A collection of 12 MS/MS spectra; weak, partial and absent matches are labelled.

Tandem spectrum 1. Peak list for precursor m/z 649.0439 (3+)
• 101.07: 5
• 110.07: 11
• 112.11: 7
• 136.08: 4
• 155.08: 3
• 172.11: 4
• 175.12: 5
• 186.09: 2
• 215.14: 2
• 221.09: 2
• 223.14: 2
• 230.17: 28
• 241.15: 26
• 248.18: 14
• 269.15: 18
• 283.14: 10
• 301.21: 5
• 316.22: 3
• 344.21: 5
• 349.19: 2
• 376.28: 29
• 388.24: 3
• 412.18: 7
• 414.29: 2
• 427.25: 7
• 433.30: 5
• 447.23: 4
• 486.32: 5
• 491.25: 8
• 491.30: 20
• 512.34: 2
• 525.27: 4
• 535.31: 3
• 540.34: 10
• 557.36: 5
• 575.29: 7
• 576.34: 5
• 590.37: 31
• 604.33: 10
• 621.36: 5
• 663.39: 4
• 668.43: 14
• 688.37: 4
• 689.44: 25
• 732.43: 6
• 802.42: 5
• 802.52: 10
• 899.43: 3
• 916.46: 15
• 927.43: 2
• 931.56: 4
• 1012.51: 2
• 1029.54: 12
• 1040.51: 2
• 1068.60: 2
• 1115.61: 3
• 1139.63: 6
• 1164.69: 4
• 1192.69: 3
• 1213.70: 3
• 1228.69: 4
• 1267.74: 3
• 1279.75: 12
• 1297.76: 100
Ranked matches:
1. NM[+15.9949]IK[+229.1629]PGQELVVDK[+229.1629], 0.99
Measured neutral mass: 1944.110 Da
Residues whose order the peaks leave open: N1-K4, P5-Q7
Assignments:
101.07 imm Q
230.17 intact tag
283.14 int(PGQ)
376.28 y1
412.18 int(PGQE)
491.30 y2
512.34 int(K[+229.1629]PG)
525.27 int(PGQEL)
590.37 y3
668.43 b4-CH4SO
689.44 y4
732.43 b4
802.52 y5
931.56 y6
1192.69 b9-CH4SO
1213.70 y9

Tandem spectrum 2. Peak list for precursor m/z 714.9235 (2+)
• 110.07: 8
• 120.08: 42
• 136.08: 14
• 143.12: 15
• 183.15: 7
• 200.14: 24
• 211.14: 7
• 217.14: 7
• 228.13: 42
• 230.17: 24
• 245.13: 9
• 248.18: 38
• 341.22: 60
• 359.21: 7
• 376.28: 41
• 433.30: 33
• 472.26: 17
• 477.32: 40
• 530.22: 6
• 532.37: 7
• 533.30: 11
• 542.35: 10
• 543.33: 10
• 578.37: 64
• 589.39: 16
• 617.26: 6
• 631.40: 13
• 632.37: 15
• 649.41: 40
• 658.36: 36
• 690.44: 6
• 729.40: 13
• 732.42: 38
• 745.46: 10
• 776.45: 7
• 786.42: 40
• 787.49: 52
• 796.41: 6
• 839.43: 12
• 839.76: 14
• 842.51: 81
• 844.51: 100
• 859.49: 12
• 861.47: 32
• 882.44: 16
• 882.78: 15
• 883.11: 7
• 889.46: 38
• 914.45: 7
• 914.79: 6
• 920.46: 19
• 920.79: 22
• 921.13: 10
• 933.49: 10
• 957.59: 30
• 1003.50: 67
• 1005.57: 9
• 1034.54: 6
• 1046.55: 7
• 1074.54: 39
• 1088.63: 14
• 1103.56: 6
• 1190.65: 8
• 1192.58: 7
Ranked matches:
1. NILMIGPTGVGK[+229.1629], 0.99
Measured neutral mass: 1427.832 Da
Residues whose order the peaks leave open: N1-I2
Assignments:
200.14 a2
228.13 b2
230.17 intact tag
341.22 b3
376.28 y1
433.30 y2
472.26 b4
532.37 y3
589.39 y4
690.44 y5
787.49 y6
844.51 y7
957.59 y8
1088.63 y9

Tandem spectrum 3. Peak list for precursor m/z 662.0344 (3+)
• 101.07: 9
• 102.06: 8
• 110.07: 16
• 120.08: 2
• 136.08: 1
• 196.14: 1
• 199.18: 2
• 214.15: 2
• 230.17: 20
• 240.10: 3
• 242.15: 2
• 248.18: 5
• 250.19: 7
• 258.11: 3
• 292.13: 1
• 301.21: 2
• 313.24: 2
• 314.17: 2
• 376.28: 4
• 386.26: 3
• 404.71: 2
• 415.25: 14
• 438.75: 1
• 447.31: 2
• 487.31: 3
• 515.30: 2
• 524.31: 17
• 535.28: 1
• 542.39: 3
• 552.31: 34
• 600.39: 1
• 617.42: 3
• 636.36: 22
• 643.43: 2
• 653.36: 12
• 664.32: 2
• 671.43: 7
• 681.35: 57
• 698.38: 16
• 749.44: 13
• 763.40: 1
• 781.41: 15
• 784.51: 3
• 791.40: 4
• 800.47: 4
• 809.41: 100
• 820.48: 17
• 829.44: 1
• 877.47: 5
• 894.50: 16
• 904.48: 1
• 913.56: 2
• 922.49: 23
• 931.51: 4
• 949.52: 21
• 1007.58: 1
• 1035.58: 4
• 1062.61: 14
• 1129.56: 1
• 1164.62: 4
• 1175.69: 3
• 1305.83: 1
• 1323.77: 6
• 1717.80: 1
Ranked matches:
1. [+229.1629]-ANHEQIIEAIK[+229.1629]EM, 0.99
Measured neutral mass: 1983.081 Da
Residues whose order the peaks leave open: K11-M13
Assignments:
101.07 imm Q
102.06 imm E
110.07 imm H
214.15 int(QI-CO)
230.17 intact tag
240.10 int(EQ-H2O)
242.15 int(QI)
258.11 int(EQ)
301.21 b1
314.17 int(IEA)
415.25 b2
487.31 int(K[+229.1629]E)
524.31 a3
535.28 b3-NH3
542.39 int(AIK[+229.1629])
552.31 b3
600.39 int(IK[+229.1629]E)
636.36 y3
653.36 a4
664.32 b4-NH3
671.43 int(EAIK[+229.1629])
681.35 b4
749.44 y4
781.41 a5
791.40 b5-H2O
809.41 b5
820.48 y5
894.50 a6
904.48 b6-H2O
922.49 b6
931.51 y6-H2O
949.52 y6
1007.58 a7
1035.58 b7
1062.61 y7
1164.62 b8
1175.69 y8

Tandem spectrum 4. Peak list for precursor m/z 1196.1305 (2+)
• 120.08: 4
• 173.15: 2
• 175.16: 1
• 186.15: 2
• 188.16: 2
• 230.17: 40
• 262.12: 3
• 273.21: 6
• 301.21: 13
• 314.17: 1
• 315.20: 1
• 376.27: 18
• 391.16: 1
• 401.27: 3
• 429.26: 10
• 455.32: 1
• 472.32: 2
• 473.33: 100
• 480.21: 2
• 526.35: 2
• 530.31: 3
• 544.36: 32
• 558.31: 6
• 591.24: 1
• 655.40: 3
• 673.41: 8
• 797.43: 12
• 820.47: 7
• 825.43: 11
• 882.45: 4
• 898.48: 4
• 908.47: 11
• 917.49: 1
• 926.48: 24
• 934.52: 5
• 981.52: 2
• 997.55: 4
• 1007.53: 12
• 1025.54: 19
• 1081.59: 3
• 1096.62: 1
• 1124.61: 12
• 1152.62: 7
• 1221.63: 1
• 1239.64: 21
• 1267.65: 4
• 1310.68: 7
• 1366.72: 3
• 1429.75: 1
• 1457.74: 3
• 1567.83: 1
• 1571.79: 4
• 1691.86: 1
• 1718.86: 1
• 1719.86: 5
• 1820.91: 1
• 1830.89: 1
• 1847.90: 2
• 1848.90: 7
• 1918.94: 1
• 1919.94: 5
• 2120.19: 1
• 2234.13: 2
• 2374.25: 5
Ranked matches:
1. [+229.1629]-AQEN[-17.0265]GLTVVDAFNFEAPK[+229.1629], 0.70
Measured neutral mass: 2390.246 Da
Assignments:
120.08 imm F
230.17 intact tag
262.12 int(FN)
273.21 a1
301.21 b1
314.17 int(VVD)
376.27 y1
391.16 int(NFE)
401.27 a2
429.26 b2
455.32 y2-H2O
473.33 y2
526.35 y3-H2O
530.31 a3
544.36 y3
558.31 b3
655.40 y4-H2O
673.41 y4
797.43 a6
820.47 y5
825.43 b6
898.48 a7
908.47 b7-H2O
917.49 y15++
926.48 b7
934.52 y6
997.55 a8
1007.53 b8-H2O
1025.54 b8
1081.59 y7
1096.62 a9
1124.61 b9
1152.62 y8
1221.63 b10-H2O
1239.64 b10
1267.65 y9
1310.68 b11
1366.72 y10
1429.75 a12
1457.74 b12
1571.79 b13
1718.86 b14
1847.90 b15
1918.94 b16

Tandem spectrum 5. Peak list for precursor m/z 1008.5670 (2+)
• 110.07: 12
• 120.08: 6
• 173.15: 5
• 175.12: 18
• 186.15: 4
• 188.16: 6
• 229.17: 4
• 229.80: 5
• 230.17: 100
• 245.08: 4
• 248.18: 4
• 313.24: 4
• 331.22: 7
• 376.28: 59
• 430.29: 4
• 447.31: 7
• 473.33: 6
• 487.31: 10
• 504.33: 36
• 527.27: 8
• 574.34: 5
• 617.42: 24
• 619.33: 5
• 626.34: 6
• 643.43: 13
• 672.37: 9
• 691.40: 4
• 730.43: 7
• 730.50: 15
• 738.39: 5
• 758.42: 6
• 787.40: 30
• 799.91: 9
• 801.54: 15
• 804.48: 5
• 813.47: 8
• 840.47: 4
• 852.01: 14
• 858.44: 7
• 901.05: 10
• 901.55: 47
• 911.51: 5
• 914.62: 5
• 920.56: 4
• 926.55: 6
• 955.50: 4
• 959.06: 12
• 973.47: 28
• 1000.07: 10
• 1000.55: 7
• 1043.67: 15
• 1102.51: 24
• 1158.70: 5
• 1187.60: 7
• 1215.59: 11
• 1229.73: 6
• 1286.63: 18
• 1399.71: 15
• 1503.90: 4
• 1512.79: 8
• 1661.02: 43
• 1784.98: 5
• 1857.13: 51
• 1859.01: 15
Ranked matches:
1. [+229.1629]-DVK[+100.0160]DADEIALIQK[+229.1629], 0.90
Measured neutral mass: 2015.119 Da
Residues whose order the peaks leave open: D1-K3
Assignments:
230.17 intact tag
376.28 y1
487.31 y2-NH3
504.33 y2
617.42 y3
672.37 b3
730.50 y4
787.40 b4
801.54 y5
858.44 b5
914.62 y6
973.47 b6
1043.67 y7
1102.51 b7
1158.70 y8
1187.60 a8
1215.59 b8
1229.73 y9
1286.63 b9
1399.71 b10
1512.79 b11

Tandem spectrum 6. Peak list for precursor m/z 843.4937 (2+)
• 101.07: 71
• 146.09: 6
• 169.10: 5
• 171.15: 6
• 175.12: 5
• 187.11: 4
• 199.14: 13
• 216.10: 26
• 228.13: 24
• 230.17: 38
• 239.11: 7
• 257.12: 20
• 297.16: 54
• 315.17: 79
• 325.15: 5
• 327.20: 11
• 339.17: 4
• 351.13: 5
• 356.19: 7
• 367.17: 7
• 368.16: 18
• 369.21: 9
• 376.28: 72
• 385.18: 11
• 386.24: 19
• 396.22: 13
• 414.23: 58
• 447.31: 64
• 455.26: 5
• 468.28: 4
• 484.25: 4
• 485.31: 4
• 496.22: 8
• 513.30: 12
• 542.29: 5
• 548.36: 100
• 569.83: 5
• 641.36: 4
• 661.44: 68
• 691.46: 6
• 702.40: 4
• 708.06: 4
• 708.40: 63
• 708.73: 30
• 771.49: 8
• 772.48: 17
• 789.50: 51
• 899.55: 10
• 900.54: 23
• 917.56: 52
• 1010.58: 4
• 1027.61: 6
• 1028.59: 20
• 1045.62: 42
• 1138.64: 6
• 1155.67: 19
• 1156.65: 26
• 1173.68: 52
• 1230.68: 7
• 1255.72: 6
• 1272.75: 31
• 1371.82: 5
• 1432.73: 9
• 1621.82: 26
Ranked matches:
1. VSQVVQQQQLTAK[+229.1629], 0.99
Measured neutral mass: 1684.973 Da
Residues whose order the peaks leave open: V1-S2
Assignments:
101.07 imm Q
169.10 b2-H2O
171.15 int(VV-CO)
187.11 b2
199.14 int(VV)
216.10 int(SQ)
228.13 int(QV)
230.17 intact tag
257.12 int(QQ)
297.16 b3-H2O
315.17 b3
327.20 int(QVV)
356.19 int(VQQ)
376.28 y1
385.18 int(QQQ)
386.24 a4
396.22 b4-H2O
414.23 b4
447.31 y2
455.26 int(QVVQ)
484.25 int(VQQQ)
485.31 a5
513.30 b5
548.36 y3
641.36 b6
661.44 y4
771.49 y5-H2O
772.48 y5-NH3
789.50 y5
899.55 y6-H2O
900.54 y6-NH3
917.56 y6
1027.61 y7-H2O
1028.59 y7-NH3
1045.62 y7
1155.67 y8-H2O
1156.65 y8-NH3
1173.68 y8
1255.72 y9-NH3
1272.75 y9
1371.82 y10

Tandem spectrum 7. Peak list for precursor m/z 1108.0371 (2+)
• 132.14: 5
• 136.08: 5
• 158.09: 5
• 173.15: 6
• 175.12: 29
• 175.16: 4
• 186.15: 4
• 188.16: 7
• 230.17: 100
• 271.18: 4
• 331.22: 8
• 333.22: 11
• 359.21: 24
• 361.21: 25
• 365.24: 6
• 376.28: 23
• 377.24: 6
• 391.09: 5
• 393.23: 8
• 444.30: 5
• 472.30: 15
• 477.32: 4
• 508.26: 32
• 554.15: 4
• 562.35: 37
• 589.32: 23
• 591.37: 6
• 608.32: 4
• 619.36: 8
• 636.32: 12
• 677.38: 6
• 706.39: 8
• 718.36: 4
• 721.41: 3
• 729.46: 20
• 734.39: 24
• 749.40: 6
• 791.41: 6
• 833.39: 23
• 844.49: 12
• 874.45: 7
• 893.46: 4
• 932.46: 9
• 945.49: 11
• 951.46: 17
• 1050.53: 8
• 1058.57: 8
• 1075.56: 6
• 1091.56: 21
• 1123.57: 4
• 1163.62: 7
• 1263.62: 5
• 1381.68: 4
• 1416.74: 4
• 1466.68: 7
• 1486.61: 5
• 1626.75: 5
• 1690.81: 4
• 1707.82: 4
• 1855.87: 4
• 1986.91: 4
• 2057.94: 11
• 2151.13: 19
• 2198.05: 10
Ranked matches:
1. [+229.1629]-YDQLSDVLMAC[+57.0215]GIQSER isolated at M+1, 0.98
Measured neutral mass: 2214.060 Da (M+1 peak)
Residues whose order the peaks leave open: S5-D6, M9-E16
Assignments:
136.08 imm Y
158.09 y1-NH3
175.12 y1
230.17 intact tag
365.24 a1
393.23 b1
508.26 b2
608.32 a3
636.32 b3
721.41 a4
749.40 b4
951.46 b6
1050.53 b7
1163.62 b8
1263.62 y11

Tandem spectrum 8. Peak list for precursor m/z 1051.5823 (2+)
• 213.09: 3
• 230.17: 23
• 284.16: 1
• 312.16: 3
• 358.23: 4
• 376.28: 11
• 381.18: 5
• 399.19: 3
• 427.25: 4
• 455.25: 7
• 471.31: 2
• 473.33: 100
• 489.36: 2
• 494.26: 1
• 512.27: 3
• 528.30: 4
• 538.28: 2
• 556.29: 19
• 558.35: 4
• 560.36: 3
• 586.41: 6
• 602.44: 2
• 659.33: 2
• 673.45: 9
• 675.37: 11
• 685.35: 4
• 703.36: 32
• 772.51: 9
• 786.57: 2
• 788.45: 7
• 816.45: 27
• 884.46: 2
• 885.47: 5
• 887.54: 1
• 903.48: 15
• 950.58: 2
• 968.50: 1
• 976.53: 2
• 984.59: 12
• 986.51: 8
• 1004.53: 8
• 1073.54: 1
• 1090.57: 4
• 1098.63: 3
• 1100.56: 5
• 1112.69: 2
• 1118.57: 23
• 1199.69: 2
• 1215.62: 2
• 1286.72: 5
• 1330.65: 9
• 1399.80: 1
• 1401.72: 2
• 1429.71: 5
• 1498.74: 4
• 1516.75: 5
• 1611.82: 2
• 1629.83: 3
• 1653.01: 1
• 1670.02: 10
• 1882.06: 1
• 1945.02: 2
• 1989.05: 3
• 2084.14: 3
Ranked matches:
1. [+229.1629]-N[-17.0265]GATFISTNPDVSIPK[+229.1629], 0.70
Measured neutral mass: 2101.150 Da
Assignments:
213.09 int(PD)
230.17 intact tag
312.16 int(PDV)
376.28 y1
399.19 int(PDVS)
427.25 a3
455.25 b3
473.33 y2
512.27 int(PDVSI)
528.30 a4
538.28 b4-H2O
556.29 b4
586.41 y3
673.45 y4
675.37 a5
685.35 b5-H2O
703.36 b5
772.51 y5
788.45 a6
816.45 b6
885.47 b7-H2O
887.54 y6
903.48 b7
976.53 a8
984.59 y7
986.51 b8-H2O
1004.53 b8
1090.57 a9
1098.63 y8
1100.56 b9-H2O
1118.57 b9
1199.69 y9
1215.62 b10
1286.72 y10
1330.65 b11
1399.80 y11
1401.72 a12
1429.71 b12
1498.74 b13-H2O
1516.75 b13
1611.82 b14-H2O
1629.83 b14

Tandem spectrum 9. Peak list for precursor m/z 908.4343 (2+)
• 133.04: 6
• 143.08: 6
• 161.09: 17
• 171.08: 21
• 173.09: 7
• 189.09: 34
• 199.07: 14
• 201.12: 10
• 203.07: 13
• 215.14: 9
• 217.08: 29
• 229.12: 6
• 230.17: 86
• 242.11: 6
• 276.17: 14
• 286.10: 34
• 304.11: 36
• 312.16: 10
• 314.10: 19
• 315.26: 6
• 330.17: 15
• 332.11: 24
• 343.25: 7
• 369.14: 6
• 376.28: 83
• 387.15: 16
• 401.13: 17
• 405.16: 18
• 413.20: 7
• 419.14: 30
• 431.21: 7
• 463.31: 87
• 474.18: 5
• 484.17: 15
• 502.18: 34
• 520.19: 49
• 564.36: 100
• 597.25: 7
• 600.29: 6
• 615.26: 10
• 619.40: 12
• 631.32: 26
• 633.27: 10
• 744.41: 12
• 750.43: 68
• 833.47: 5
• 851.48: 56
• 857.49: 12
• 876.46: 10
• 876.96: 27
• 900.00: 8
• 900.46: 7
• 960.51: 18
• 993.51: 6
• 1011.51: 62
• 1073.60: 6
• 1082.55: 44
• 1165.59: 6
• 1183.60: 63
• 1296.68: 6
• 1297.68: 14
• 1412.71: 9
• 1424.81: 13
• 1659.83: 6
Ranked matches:
1. TSDTDITAC[+57.0215]TWTSK[+229.1629], 0.99
Measured neutral mass: 1814.854 Da
Residues whose order the peaks leave open: T1-S2
Assignments:
133.04 imm C(cam)
161.09 a2
171.08 b2-H2O
173.09 int(TA)
189.09 b2
199.07 int(DT-H2O)
201.12 int(DI-CO)
203.07 int(SD)
215.14 int(IT)
217.08 int(DT)
229.12 int(DI)
230.17 intact tag
286.10 b3-H2O
304.11 b3
312.16 int(TDI-H2O)
314.10 int(DTD-H2O)
330.17 int(TDI)
332.11 int(DTD)
376.28 y1
387.15 b4-H2O
405.16 b4
419.14 int(SDTD)
431.21 int(TDIT)
463.31 y2
502.18 b5-H2O
520.19 b5
564.36 y3
615.26 b6-H2O
633.27 b6
750.43 y4
833.47 y5-H2O
851.48 y5
993.51 y6-H2O
1011.51 y6
1082.55 y7
1165.59 y8-H2O
1183.60 y8
1296.68 y9

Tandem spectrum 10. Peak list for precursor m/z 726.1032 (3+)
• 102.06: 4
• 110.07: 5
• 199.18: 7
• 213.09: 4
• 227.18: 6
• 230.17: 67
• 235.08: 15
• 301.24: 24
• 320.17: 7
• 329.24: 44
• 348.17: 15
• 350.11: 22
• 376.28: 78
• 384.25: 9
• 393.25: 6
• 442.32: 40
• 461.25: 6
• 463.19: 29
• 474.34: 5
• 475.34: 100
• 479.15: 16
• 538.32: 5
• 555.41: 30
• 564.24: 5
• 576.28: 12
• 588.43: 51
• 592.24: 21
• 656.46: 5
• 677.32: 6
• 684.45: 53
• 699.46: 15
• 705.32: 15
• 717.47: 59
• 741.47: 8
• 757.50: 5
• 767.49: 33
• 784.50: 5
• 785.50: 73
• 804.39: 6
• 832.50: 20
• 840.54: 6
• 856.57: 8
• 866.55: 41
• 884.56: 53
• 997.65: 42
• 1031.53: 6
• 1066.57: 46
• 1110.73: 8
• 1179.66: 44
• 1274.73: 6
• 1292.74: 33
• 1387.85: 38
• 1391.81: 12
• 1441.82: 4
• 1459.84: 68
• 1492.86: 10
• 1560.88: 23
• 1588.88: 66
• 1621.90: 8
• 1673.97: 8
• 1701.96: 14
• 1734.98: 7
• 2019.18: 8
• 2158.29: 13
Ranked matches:
1. [+229.1629]-VIIETVLLD[-18.0106]HDEIVK[+229.1629], 0.85
Measured neutral mass: 2175.288 Da
Residues whose order the peaks leave open: D9-H10
Assignments:
102.06 imm E
110.07 imm H
199.18 int(II-CO)
227.18 int(II)
230.17 intact tag
235.08 int(D[-18.0106]H)
301.24 a1
329.24 b1
348.17 int(LD[-18.0106]H)
350.11 int(D[-18.0106]HD)
376.28 y1
442.32 b2
461.25 int(LLD[-18.0106]H)
463.19 int(LD[-18.0106]HD)
475.34 y2
479.15 int(D[-18.0106]HDE)
555.41 b3
588.43 y3
656.46 a4
684.45 b4
699.46 y4-H2O
717.47 y4
757.50 a5
767.49 b5-H2O
785.50 b5
832.50 y5
856.57 a6
866.55 b6-H2O
884.56 b6
997.65 b7
1066.57 y7
1110.73 b8
1179.66 y8
1274.73 y9-H2O
1292.74 y9
1391.81 y10
1441.82 b11-H2O
1459.84 b11
1492.86 y11
1560.88 a12
1588.88 b12
1621.90 y12
1673.97 a13
1701.96 b13
1734.98 y13

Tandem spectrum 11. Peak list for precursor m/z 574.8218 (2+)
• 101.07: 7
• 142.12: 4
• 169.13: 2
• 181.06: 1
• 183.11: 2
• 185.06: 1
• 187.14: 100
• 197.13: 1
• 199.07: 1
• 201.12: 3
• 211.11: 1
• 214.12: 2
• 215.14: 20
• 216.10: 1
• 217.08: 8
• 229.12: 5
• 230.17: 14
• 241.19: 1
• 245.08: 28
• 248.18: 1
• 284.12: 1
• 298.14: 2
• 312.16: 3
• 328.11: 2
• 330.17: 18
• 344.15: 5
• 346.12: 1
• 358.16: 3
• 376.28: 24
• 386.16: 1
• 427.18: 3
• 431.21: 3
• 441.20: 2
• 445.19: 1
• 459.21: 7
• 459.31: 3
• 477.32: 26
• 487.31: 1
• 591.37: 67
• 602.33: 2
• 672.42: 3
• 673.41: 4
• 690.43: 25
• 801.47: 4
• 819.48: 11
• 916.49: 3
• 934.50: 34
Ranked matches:
1. TIDEVNTK[+229.1629], 0.99
Measured neutral mass: 1147.629 Da
Residues whose order the peaks leave open: T1-I2
Assignments:
187.14 a2
197.13 b2-H2O
201.12 int(ID-CO)
214.12 int(VN)
215.14 b2
216.10 int(NT)
217.08 int(DE-CO)
229.12 int(ID)
230.17 intact tag
245.08 int(DE)
312.16 b3-H2O
330.17 b3
344.15 int(DEV)
358.16 int(IDE)
376.28 y1
431.21 a4
441.20 b4-H2O
459.21 b4
459.31 y2-H2O
477.32 y2
591.37 y3
672.42 y4-H2O
673.41 y4-NH3
690.43 y4
801.47 y5-H2O
819.48 y5
916.49 y6-H2O
934.50 y6

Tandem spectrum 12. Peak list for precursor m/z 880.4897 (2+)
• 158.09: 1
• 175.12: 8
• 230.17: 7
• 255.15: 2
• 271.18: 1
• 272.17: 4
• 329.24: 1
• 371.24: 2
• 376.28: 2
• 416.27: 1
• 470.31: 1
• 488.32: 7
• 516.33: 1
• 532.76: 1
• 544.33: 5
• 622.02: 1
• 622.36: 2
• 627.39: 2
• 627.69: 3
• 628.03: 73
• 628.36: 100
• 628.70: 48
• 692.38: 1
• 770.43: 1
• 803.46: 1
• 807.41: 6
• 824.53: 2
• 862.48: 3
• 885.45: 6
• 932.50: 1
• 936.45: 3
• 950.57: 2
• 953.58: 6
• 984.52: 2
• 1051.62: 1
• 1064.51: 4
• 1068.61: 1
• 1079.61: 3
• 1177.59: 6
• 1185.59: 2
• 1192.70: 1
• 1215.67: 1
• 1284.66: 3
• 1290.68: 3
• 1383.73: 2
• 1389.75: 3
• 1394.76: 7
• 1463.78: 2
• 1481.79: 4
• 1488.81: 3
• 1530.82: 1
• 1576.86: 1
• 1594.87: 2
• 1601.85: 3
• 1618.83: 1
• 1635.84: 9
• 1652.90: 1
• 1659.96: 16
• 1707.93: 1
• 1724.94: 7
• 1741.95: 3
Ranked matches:
1. [+229.1629]-SK[+100.0160]FDEQIIVVPR, 0.40
Measured neutral mass: 1758.965 Da
Assignments:
158.09 y1-NH3
175.12 y1
230.17 intact tag
255.15 y2-NH3
272.17 y2
371.24 y3
470.31 y4
532.76 b6++
692.38 b3
807.41 b4
824.53 y7
936.45 b5
953.58 y8
1064.51 b6
1068.61 y9
1177.59 b7
1215.67 y10
1290.68 b8
1389.75 b9
1488.81 b10

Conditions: Sample organism: Staphylococcus aureus. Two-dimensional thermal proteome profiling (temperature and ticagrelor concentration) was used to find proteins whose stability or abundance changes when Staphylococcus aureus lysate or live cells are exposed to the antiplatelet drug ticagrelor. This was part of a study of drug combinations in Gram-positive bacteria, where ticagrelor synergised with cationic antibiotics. Protein cleavage by trypsin. Instrument used: Q Exactive.